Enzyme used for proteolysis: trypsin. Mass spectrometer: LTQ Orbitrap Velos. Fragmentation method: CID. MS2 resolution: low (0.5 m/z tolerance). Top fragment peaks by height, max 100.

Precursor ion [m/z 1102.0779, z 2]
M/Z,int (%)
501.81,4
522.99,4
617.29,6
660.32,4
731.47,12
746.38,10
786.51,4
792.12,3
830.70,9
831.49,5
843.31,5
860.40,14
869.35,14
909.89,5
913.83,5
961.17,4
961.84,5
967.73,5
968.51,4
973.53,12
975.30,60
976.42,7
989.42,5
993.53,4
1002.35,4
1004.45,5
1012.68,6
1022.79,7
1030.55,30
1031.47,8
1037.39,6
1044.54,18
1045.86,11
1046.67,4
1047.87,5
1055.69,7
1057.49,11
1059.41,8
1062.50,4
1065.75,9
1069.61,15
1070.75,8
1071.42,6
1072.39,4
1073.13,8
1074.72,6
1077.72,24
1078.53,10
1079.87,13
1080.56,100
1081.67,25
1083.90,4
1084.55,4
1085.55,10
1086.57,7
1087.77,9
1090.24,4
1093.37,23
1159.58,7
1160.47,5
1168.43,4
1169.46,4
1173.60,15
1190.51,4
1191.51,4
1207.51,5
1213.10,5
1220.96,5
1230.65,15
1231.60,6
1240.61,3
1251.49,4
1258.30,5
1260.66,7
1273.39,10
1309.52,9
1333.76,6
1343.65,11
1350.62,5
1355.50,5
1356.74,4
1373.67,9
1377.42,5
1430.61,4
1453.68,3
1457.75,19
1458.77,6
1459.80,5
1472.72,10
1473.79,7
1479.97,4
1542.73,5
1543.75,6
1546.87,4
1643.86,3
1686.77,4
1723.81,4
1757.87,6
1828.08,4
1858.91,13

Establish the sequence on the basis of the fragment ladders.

Precursor record: m/z 1102.0779 | charge 2+ | neutral mass 2202.141 Da.

y-ion series, C-terminus onward, starting at 19.018 (water plus a proton):
y? 660.32: +641.30 = a stretch that the mass alone does not identify
y? 731.47: +71.15 = A
y? 1030.55: +299.08 = a gap that fits A + C(+125.05), or L/I + W (order open)
y? 1159.58: +129.03 = E
y? 1230.65: +71.07 = A
y? 1343.65: +113.00 = L/I
y? 1457.75: +114.10 = N
y? 1643.86: +186.11 = a gap that fits W, or A + D, or E + G, or S + V (order open)
y? 1757.87: +114.01 = N
y? 1858.91: +101.04 = T
Remainder from the last y ion to MH+: 344.24 = D with the terminal +229.16

b ions read from the N-terminal end; the starting point is a proton (1.007):
b? 617.29: +616.28 = a stretch that the mass alone does not identify
b? 746.38: +129.09 = E
b? 860.40: +114.02 = N
b? 973.53: +113.13 = L/I
b? 1044.54: +71.01 = A
b? 1173.60: +129.06 = E
b? 1260.66: +87.06 = S
b? 1373.67: +113.01 = L/I
b? 1472.72: +99.05 = V
b? 1543.75: +71.03 = A
b? 1686.77: +143.02 = a stretch that the mass alone does not identify
The whole peptide (MH+ - H2O) lies 498.37 above the last b ion, matching a stretch that the mass alone does not identify

From b 617.29, y 1643.86 and the neutral mass: 56.99 = G

That gives [TMT6plex]-DTNGENLAESLVA[gap 143.02][gap 498.37]; these steps do not settle the rest. Mass does not tell L from I, so L stands for either.

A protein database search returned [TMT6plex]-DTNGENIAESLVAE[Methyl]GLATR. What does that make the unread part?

- E[Methyl]: calculated 143.058, observed 143.02
- GLATR: calculated 498.291, observed 498.37
Whole peptide: calculated 2202.133 Da, measured 2202.141.

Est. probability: 90%
Matched peaks: b4 = 617.29, y6 = 660.32, y7 = 731.47, b5 = 746.38, b6-17 = 843.31, b6 = 860.40, b7 = 973.53, y10 = 1030.55, y10 13C = 1031.47, b8 = 1044.54, prec-18^2+ = 1093.37, y11 = 1159.58, y11 13C = 1160.47, b9 = 1173.60, y12 = 1230.65, y12 13C = 1231.60, b10 = 1260.66, y13 = 1343.65, b11 = 1373.67, y14 = 1457.75, y14 13C = 1458.77, b12 = 1472.72, b12 13C = 1473.79, b13 = 1543.75, y16 = 1643.86, b14 = 1686.77, y17 = 1757.87, y18 = 1858.91